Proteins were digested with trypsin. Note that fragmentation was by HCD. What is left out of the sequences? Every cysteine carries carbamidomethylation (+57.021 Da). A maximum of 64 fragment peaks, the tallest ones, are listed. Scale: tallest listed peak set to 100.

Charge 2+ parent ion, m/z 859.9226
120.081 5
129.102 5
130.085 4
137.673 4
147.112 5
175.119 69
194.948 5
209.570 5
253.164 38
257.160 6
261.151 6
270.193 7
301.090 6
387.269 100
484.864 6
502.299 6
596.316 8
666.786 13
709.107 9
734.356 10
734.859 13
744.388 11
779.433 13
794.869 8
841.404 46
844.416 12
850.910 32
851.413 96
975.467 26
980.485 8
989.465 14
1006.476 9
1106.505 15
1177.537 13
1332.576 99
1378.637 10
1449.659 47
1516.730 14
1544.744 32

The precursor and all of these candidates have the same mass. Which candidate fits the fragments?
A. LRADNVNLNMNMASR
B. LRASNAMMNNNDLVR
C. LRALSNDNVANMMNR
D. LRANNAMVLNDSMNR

Option B.

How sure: very strong
Peak annotations:
175.119,y1
253.164,b2-NH3
257.160,y2-NH3
270.193,b2
387.269,y3
502.299,y4
596.316,b6-NH3
666.786,b12++
744.388,b7
794.869,y14-NH3++
844.416,y7
850.910,precursor-H2O++
851.413,precursor-NH3++
975.467,y8
989.465,b9
1106.505,y9
1177.537,y10
1332.576,b12
1378.637,y12
1449.659,y13
1516.730,a14
1544.744,b14